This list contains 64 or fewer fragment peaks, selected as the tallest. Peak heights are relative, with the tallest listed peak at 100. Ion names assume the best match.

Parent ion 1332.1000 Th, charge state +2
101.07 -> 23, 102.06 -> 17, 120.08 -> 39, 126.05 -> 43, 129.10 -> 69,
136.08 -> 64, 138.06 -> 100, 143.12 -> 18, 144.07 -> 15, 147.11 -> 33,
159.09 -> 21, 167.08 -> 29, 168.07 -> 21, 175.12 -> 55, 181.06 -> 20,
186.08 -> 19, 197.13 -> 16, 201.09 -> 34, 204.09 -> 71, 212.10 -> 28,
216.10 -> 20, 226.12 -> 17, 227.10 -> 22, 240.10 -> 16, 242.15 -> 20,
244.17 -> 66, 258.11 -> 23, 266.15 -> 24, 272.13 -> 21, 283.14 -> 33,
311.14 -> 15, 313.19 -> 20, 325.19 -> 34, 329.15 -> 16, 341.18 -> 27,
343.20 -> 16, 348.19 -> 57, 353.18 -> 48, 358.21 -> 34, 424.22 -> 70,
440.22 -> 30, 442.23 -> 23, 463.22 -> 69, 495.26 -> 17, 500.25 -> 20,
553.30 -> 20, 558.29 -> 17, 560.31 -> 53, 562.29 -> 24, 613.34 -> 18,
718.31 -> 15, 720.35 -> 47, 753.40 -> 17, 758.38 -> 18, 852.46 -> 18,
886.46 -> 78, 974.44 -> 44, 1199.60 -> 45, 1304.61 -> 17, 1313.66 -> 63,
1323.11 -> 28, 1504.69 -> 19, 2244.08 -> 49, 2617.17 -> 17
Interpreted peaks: 147.11 (y(1)), 244.17 (y(2)), 358.21 (y(3)), 558.29 (y(5)), 758.38 (y(7)), 974.44 (y(9)), 1304.61 (y(13)), 1504.69 (y(15)), 201.09 (b(2)), 258.11 (b(3)), 442.23 (b(5)), 129.10 (y(1)-H2O), 341.18 (y(3)-NH3), 240.10 (b(3)-H2O), 353.18 (b(4)-H2O), 424.22 (b(5)-H2O), 495.26 (b(6)-H2O), 102.06 (a(1)), 1323.11 (parent-H2O++), 242.15 (int. AGI), 272.13 (int. AAE), 313.19 (int. AGIA)
Likeliest peptide: EAGIAAESLGEMAESSGVSEEAAENPK - 0.90
Explained intensity: 32%
Cleavages seen: 11 of 26
Species: Homo sapiens
Neutral mass: 2662.185 Da

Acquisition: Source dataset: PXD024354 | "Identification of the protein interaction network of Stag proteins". The sample comes from Homo sapiens. The sample: strain: HCT116 RAD21-mAID-mClover OsTIR1; material: chromatin-bound protein immunoprecipitate. Cleaved with trypsin. For these measurements the instrument was Q Exactive. Fragment peaks have been charge-reduced to 1+ wherever their charge could be determined.